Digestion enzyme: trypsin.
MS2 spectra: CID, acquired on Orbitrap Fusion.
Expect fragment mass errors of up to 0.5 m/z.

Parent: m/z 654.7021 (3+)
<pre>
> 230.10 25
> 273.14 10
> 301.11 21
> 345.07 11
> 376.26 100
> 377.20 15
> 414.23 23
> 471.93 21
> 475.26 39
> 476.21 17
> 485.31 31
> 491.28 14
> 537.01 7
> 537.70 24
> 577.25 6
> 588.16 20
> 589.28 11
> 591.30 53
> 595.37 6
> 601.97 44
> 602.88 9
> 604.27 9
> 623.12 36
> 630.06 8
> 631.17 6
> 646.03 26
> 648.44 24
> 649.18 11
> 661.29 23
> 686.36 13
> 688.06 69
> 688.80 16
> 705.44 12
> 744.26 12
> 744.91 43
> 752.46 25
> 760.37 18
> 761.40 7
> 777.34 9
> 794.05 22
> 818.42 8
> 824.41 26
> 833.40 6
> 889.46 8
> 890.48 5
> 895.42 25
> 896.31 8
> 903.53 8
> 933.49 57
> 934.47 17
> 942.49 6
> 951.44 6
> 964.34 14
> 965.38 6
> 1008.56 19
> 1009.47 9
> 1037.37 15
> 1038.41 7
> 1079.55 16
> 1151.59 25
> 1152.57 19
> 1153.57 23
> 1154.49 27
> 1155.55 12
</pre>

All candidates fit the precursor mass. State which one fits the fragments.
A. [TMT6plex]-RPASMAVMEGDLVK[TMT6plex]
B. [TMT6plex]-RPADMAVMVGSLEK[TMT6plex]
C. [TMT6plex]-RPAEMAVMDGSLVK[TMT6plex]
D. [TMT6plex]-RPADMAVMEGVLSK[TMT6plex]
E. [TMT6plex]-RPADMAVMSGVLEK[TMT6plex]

Option A, [TMT6plex]-RPASMAVMEGDLVK[TMT6plex]. Series b and y, matched ions: 15 for A, 4 for B, 6 for C, 3 for D and 4 for E.

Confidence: 99%
Peak labels:
| m/z | ion |
|---|---|
| 376.26 | y1 |
| 377.20 | y1 isotope |
| 471.93 | b7++ |
| 475.26 | y2 |
| 537.70 | b8++ |
| 588.16 | y3 |
| 601.97 | b9++ |
| 661.29 | y10++ |
| 686.36 | y4-NH3 |
| 688.06 | b11++ |
| 760.37 | y5 |
| 761.40 | y5 isotope |
| 794.05 | b13++ |
| 889.46 | y6 |
| 890.48 | y6 isotope |
| 942.49 | b7 |